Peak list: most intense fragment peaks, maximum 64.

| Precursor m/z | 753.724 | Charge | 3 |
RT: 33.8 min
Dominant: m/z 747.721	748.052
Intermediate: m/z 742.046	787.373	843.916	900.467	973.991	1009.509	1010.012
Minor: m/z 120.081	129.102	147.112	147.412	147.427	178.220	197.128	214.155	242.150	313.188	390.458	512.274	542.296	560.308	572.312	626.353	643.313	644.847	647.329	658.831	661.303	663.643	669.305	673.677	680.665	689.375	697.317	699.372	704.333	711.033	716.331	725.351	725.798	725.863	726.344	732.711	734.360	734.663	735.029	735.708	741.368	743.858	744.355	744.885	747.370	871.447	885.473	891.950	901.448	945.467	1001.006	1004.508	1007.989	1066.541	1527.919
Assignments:
147.112: y1 +K
560.308: y5
743.858: y13^2
787.373: y14^2 +S
843.916: y15^2 +L
973.991: y17^2 +FL
1009.509: y18^2 +A
711.033: y19^3 +L
242.150: b2 +QL
313.188: b3 +A
129.102: y1-H2O
542.296: y5-H2O
891.950: y16-NH3^2
1001.006: y18-NH3^2
1004.508: b18-H2O^2
214.155: a2
747.721: parent-H2O^3
748.052: parent-NH3^3
120.081: immonium F
1010.012: y18^2+i
Putative peptide: QLAFLLSTRHTEAAC(cam)PQTSK - 0.90
Chemical formula: C97H159N29O31S

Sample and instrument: Experimental condition: run type: standard. Fragmentation: HCD. Material: synthetic peptides.